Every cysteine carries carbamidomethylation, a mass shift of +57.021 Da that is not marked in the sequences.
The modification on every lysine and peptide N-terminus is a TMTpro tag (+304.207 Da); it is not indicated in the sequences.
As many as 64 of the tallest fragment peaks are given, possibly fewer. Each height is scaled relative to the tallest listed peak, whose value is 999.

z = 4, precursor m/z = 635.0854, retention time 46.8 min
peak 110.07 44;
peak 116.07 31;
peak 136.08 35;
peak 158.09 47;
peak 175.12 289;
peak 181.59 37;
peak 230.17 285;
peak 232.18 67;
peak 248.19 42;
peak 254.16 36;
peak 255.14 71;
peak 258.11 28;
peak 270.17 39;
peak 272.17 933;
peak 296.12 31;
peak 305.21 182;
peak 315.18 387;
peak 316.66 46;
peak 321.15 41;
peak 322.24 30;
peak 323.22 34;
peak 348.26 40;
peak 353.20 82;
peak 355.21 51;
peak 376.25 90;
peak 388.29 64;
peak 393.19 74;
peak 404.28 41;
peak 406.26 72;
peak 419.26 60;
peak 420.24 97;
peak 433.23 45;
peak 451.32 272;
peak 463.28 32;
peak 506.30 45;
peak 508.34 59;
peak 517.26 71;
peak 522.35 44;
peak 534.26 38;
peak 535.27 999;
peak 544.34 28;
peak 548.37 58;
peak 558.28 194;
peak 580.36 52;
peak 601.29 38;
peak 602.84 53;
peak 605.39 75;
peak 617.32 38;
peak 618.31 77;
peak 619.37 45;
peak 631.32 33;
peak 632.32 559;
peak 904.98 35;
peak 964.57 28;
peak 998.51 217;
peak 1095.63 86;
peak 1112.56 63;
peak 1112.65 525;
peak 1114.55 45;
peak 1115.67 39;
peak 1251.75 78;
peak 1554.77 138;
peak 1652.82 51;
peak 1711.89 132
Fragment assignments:
451.32: y1+
580.36: y2+
419.26: y5+++
1711.89: y9+
904.98: y10++
420.24: b1+
535.27: b2+
632.32: b3+
619.37: y5-H2O++
517.26: b2-H2O+
305.21: tag ion
Proposed sequence: DDPPPPEDDENKEK
Certainty: 99%
Modifications: only the fixed ones; Elemental formula: C91[13C]21H176N20[15N]6O39; Calculated mass: 2536.3115 Da; Precursor mass error: +0.4 ppm; Share of listed intensity explained: 33%; Bond coverage: 8 of 13; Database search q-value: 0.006; Species: Mus musculus; Measured neutral mass: 2536.312 Da; Order taken from the database: P6-D9, E10-K12

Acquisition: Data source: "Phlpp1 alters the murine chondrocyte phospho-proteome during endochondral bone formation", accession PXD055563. The sample was prepared from Mus musculus. The sample: material: chondrocytes; extract: total protein (unenriched); fraction: 10. Peptides were produced with trypsin as the protease. These spectra were measured on Orbitrap Fusion Lumos.